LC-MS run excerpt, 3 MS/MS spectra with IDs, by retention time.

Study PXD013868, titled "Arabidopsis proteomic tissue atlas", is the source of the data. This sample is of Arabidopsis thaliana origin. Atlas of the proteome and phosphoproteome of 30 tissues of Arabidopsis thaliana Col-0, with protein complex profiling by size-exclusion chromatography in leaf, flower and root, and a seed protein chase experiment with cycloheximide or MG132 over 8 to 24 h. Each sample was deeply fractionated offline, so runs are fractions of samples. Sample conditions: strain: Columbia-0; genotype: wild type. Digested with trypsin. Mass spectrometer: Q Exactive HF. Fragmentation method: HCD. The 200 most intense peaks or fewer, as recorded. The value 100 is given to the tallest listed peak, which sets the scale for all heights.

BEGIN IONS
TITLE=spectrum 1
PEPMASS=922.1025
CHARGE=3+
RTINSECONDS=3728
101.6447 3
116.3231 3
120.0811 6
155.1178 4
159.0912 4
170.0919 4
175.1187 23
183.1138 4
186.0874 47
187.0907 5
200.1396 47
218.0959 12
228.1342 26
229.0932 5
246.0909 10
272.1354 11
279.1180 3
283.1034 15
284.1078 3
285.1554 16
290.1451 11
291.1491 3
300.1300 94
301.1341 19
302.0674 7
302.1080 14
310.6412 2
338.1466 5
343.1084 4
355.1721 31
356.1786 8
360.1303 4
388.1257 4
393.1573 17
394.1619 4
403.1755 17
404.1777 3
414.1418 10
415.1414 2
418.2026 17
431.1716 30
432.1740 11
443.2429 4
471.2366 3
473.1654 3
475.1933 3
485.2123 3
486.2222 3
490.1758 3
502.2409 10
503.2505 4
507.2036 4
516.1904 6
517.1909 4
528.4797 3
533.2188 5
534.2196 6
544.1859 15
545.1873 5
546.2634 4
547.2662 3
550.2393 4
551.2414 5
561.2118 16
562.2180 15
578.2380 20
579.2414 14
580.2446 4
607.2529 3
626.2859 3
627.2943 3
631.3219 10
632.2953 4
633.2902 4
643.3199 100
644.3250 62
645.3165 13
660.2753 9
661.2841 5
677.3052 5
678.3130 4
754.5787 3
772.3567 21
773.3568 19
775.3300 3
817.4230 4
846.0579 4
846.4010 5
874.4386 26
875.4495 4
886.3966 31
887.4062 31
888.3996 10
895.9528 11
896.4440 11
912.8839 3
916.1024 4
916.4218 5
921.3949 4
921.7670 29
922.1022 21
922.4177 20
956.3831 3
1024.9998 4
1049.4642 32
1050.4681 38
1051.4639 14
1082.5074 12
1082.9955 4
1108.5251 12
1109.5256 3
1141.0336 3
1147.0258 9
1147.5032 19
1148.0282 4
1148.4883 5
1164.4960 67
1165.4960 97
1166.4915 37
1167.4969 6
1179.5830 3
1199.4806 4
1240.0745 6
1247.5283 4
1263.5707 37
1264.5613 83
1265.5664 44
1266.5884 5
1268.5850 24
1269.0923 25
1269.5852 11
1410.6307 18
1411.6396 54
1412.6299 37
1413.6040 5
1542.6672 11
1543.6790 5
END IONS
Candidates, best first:
  NLGWEDEEPKKEEASFGSVQSSGPR as its M+1 isotope (0.99)
Bonds covered: 13 of 24
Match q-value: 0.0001
Precursor neutral mass: 2763.286 Da (M+1 peak)
Peak identities: 120.0811 is Imm-F; 159.0912 is Imm-W; 175.1187 is y1; 200.1396 is a2; 228.1342 is b2; 285.1554 is b3; 443.2429 is a4; 471.2366 is b4; 486.2222 is y5-NH3; 503.2505 is y5; 546.2634 is y11-NH3^2+; 631.3219 is y6; 817.4230 is y8; 846.0579 is y23^3+; 874.4386 is y9; 875.4495 is y9 13C; 895.9528 is y17^2+; 916.1024 is precursor-NH3^3+; 921.7670 is precursor^3+; 922.1022 is precursor^3+ 13C; 1024.9998 is y19^2+; 1082.5074 is y20^2+; 1108.5251 is y11; 1109.5256 is y11 13C; 1147.0258 is y21^2+; 1179.5830 is y12; 1240.0745 is y22^2+; 1268.5850 is y23^2+; 1269.0923 is y23^2+ 13C; 1269.5852 is y23^2+ 13C2

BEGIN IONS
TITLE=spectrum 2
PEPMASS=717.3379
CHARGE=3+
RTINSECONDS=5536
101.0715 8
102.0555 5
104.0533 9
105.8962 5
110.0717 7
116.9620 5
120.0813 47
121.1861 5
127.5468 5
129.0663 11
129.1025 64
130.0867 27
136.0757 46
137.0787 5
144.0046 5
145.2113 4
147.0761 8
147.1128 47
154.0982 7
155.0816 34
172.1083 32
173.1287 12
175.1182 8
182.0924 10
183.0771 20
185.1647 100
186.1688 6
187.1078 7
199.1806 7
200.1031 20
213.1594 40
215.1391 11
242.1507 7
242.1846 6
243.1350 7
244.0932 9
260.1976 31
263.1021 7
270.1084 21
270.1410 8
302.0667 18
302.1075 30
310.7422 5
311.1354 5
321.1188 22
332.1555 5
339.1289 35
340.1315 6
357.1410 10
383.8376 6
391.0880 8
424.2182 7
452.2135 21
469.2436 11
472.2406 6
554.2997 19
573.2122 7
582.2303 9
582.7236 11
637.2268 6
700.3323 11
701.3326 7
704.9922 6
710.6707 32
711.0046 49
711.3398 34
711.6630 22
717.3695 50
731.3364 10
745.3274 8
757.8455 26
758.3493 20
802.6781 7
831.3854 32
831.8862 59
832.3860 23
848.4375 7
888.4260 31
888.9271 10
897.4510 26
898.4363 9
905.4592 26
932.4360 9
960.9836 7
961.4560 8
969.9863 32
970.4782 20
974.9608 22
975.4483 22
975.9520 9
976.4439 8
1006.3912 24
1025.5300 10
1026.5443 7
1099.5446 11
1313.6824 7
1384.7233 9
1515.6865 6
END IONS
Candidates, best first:
  QASSLFDC(cam)DVKLDDYMLK as its M+2 isotope (0.99)
Bonds covered: 9 of 17
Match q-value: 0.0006
Source protein: Solanesyl diphosphate synthase 2, chloroplastic (SPS2, Q76FS5)
Precursor neutral mass: 2148.992 Da (M+2 peak)
Peak identities: 101.0715 is a1; 104.0533 is Imm-M; 120.0813 is Imm-F; 129.1025 is y1-H2O; 130.0867 is y1-NH3; 136.0757 is Imm-Y; 137.0787 is Imm-Y 13C; 147.1128 is y1; 172.1083 is a2; 182.0924 is b2-H2O; 183.0771 is b2-NH3; 200.1031 is b2; 242.1846 is y2-H2O; 260.1976 is y2; 263.1021 is internal-FD; 270.1084 is b3-NH3; 357.1410 is b4-NH3; 469.2436 is b5-H2O; 472.2406 is internal-KLDD; 554.2997 is y4; 700.3323 is y11^2+; 710.6707 is precursor-H2O^3+; 711.0046 is precursor-NH3^3+; 711.3398 is precursor-NH3^3+ 13C; 731.3364 is b7-H2O; 757.8455 is y12^2+; 758.3493 is y12^2+ 13C; 831.3854 is y13^2+; 831.8862 is y13^2+ 13C; 832.3860 is y13^2+ 13C2; 897.4510 is y7; 974.9608 is y16^2+; 1006.3912 is b9-H2O; 1025.5300 is y8

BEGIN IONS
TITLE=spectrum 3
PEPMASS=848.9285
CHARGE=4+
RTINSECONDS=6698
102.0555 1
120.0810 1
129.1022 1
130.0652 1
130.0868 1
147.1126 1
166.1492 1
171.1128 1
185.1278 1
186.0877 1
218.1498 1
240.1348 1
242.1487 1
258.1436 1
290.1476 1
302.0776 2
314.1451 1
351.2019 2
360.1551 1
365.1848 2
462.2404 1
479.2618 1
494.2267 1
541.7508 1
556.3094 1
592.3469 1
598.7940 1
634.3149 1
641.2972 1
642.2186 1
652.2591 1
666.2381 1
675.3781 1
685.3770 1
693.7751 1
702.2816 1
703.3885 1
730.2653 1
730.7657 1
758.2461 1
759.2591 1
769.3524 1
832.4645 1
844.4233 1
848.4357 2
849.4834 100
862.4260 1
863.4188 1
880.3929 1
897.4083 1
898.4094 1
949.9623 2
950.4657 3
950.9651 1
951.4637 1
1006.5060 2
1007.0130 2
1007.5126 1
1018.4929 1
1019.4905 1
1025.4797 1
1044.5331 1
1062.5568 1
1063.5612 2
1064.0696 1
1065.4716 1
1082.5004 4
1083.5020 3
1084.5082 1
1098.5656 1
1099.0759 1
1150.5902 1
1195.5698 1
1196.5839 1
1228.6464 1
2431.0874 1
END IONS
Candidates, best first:
  EKYEQALSIKPDFYEGLLALGQQQFEM(ox)AK as its M+2 isotope (0.99)
Bonds covered: 15 of 28
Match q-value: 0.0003
Precursor neutral mass: 3391.685 Da (M+2 peak)
Peak identities: 102.0555 is a1; 120.0810 is Imm-F; 129.1022 is y1-H2O; 130.0868 is y1-NH3; 147.1126 is y1; 171.1128 is internal-GL; 185.1278 is internal-AL; 186.0877 is internal-GQ; 218.1498 is y2; 240.1348 is b2-H2O; 242.1487 is internal-ALG; 258.1436 is b2; 314.1451 is internal-GQQ; 360.1551 is internal-PDF; 365.1848 is y3; 494.2267 is y4; 541.7508 is y9^2+; 641.2972 is y5; 652.2591 is internal-PDFYE; 769.3524 is y6; 844.4233 is b7-H2O; 862.4260 is b7; 880.3929 is y7-NH3; 897.4083 is y7; 898.4094 is y7 13C; 949.9623 is b16^2+; 950.4657 is b16^2+ 13C; 950.9651 is b16^2+ 13C2; 951.4637 is b16^2+ 13C3; 1006.5060 is b17^2+; 1007.0130 is b17^2+ 13C; 1007.5126 is b17^2+ 13C2; 1018.4929 is y9-CH4SO; 1019.4905 is y9-CH4SO 13C; 1025.4797 is y8; 1044.5331 is b9-H2O; 1062.5568 is b9; 1063.5612 is b9 13C; 1065.4716 is y9-NH3; 1082.5004 is y9; 1083.5020 is y9 13C; 1084.5082 is y9 13C2; 1098.5656 is b19^2+; 1099.0759 is b19^2+ 13C; 1195.5698 is y10